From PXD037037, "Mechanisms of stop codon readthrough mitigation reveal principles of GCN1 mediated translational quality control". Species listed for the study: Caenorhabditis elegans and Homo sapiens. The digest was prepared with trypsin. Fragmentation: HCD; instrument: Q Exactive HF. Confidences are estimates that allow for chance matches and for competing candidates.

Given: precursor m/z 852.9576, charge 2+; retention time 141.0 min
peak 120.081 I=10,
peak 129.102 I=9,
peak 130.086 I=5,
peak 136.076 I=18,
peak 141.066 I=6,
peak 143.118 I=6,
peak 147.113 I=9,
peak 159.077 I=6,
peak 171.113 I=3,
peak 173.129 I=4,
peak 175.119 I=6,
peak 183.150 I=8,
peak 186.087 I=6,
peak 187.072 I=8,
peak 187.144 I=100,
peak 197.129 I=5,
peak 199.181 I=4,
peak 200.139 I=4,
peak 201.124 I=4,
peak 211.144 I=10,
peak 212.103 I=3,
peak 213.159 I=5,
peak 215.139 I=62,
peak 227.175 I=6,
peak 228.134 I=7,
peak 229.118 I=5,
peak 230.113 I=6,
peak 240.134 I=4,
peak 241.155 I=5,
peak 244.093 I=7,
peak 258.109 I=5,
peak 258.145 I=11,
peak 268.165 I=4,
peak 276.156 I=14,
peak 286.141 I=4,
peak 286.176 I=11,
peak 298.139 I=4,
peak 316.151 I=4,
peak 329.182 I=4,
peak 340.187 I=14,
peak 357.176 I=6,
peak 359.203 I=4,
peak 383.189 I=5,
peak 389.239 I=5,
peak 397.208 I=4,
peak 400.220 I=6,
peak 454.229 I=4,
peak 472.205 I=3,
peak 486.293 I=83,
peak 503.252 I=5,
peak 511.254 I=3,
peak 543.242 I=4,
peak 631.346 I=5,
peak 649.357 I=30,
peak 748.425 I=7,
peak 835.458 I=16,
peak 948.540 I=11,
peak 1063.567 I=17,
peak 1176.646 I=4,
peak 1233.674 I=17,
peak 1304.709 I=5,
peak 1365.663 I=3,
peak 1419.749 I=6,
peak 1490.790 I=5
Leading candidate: TLAN(+0.98)AGLDLSVYPLEK
Confidence: 98%
Precursor mass error: +1.5 ppm; Share of listed intensity explained: 84%; Bonds covered: 14 of 15; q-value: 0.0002; From protein: Vitellogenin-6 (vit-6, P18948); Residues: 542-557; Species: Caenorhabditis elegans; Neutral mass: 1703.901 Da
Marked peaks: 129.102 -> y1-H2O, 130.086 -> y1-NH3, 136.076 -> immonium Y, 143.118 -> int GL-CO, 147.113 -> y1, 159.077 -> int AN(+0.98)-CO, 171.113 -> int GL, 173.129 -> int LS-CO, 183.150 -> int PL-CO, 187.072 -> int AN(+0.98), 187.144 -> a2, 197.129 -> b2-H2O, 201.124 -> int LS, 211.144 -> int PL, 215.139 -> b2, 229.118 -> int LD, 244.093 -> int N(+0.98)AG, 258.109 -> int AN(+0.98)A, 258.145 -> y2-H2O, 268.165 -> b3-H2O, 276.156 -> y2, 286.141 -> int GLD, 286.176 -> b3, 298.139 -> int DLS-H2O, 316.151 -> int DLS, 340.187 -> int PLE, 357.176 -> int N(+0.98)AGL, 383.189 -> b4-H2O, 389.239 -> y3, 454.229 -> b5-H2O, 486.293 -> y4, 503.252 -> int YPLE, 511.254 -> b6-H2O, 631.346 -> y5-H2O, 649.357 -> y5, 748.425 -> y6, 835.458 -> y7, 948.540 -> y8, 1063.567 -> y9, 1176.646 -> y10, 1233.674 -> y11, 1304.709 -> y12, 1419.749 -> y13